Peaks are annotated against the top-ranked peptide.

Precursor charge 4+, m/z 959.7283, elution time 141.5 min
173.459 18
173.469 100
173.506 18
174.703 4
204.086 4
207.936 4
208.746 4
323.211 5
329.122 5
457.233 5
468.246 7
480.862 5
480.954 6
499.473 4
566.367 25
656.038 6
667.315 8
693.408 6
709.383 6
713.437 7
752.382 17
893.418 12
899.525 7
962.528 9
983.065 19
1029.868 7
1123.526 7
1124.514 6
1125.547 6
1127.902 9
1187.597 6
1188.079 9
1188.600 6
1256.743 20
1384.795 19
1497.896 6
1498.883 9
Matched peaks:
566.37	y5
713.44	y6 +F
1256.74	y11
1384.80	y13 +GA
1497.90	y14 +L
983.07	y19 2+
709.38	y20 3+ +C[Carboxymethyl]
1187.60	y22 2+ +C[Carboxymethyl]S
457.23	b4
752.38	b7 +PPT
962.53	b9 +PI
1123.53	b10 +C[Carboxymethyl]
323.21	internal PPK
468.25	internal PAAEV
667.32	internal PPTPIC[Carboxymethyl]
Shortlist:
  VDIEPPTPIC[Carboxymethyl]PEIC[Carboxymethyl]SC[Carboxymethyl]PAAEVLGAPSVFLFPPKPK	good, 90%
Chemical formula: C175H271N37O53S3
Mass error: +0.8 ppm
Bond coverage: 12 of 34
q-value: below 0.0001
Residues whose order the peaks leave open: V1-E4, P5-T7, P8-I9, P11-I13, C14-S15, P17-V21, G23-A24, P25-L29, P31-K35

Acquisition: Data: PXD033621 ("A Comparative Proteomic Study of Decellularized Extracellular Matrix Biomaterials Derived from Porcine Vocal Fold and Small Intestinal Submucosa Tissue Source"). The sample was obtained from Sus scrofa. The sample: material: vocal fold; treatment: native (not decellularized). Protein cleavage by trypsin. Acquired on Orbitrap Fusion.